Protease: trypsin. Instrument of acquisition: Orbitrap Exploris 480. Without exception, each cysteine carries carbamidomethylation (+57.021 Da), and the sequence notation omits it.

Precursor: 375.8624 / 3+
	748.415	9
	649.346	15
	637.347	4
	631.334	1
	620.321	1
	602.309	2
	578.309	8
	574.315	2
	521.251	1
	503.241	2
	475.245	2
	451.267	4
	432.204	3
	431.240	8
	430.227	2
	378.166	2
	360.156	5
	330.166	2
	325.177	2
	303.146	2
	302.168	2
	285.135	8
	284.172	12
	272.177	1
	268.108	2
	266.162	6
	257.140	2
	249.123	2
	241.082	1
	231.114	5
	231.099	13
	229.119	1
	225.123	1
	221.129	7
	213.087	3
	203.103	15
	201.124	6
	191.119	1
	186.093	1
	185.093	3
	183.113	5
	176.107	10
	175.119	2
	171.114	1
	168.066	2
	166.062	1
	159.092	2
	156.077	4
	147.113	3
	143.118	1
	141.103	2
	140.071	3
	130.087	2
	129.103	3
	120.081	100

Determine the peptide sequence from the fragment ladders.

Since the precursor at m/z 375.8624 has charge 3+, its neutral mass is 1124.565 Da.

y series, read from the C-terminus, beginning at water plus a proton (19.018):
y1 147.113: +128.095 = K
y2 284.172: +137.059 = H
y3 431.240: +147.068 = F
y4 578.309: +147.069 = F
y5 649.346: +71.037 = A
y6 748.415: +99.069 = V
MH+ minus the last y ion: 377.16 = residues not identified by this step

Reading from the N-terminal end, the b series starts at a proton (1.007):
b2 249.123: +248.116 = a gap that fits F + T (order open)
b3 378.166: +129.043 = E

Combined: [248.116 Da]EVAFFHK. These steps give only the mass of each gap.

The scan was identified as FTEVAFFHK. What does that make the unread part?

248.116: FT, 248.116 by calculation
Peptide mass: 1124.565 Da (calculated).

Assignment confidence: very strong
Peak annotations: 120.081 immonium F, 129.103 y1-H2O, 130.087 y1-NH3, 143.118 internal VA-CO, 147.113 y1, 171.114 internal VA, 201.124 internal EV-CO, 203.103 internal TE-CO, 213.087 internal TE-H2O, 221.129 a2, 229.119 internal EV, 231.099 internal TE, 231.114 b2-H2O, 249.123 b2, 257.140 internal FH-CO, 266.162 y2-H2O, 284.172 y2, 285.135 internal FH, 325.177 y5++, 330.166 internal TEV, 360.156 b3-H2O, 378.166 b3, 430.227 y7-H2O++, 431.240 y3, 432.204 internal FFH, 503.241 internal AFFH, 578.309 y4, 649.346 y5, 748.415 y6